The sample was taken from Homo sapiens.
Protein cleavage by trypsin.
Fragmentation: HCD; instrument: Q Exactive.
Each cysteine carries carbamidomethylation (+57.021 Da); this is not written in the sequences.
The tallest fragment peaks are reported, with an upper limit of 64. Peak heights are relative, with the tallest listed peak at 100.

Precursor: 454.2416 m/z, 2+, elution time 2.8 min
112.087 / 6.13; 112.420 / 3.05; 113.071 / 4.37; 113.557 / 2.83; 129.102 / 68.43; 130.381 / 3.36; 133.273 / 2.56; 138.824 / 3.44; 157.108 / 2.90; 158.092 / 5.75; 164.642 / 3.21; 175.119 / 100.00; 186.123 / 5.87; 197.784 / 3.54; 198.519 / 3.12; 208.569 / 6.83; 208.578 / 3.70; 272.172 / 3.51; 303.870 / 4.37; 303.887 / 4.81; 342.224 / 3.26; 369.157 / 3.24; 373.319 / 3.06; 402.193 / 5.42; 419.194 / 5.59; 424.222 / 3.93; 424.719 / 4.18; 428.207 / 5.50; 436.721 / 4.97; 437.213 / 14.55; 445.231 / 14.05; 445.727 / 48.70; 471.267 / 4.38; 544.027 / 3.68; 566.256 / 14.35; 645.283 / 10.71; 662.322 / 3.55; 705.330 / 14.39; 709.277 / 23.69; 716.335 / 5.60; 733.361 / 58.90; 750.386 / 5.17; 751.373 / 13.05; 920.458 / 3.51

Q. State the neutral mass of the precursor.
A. 906.469 Da, obtained as 2 × (m/z − 1.00728).

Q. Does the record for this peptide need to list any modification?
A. No, none.

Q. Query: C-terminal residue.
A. The residue is arginine (R).

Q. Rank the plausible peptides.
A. {"GKREFDR": "90%"}

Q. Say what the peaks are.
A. 175.119 -> y1; 733.361 -> b6; 445.727 -> prec-NH3^2; 437.213 -> y3; 705.330 -> y5-NH3; 566.256 -> y4; 445.231 -> prec-H2O^2; 112.087 -> imm. R-NH3; 186.123 -> b2; 158.092 -> y1-NH3; 716.335 -> b6-NH3; 471.267 -> b4; 342.224 -> b3; 157.108 -> y1-H2O

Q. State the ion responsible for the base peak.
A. That peak, m/z 175.119, is y1: the last residue (R), charge 1+.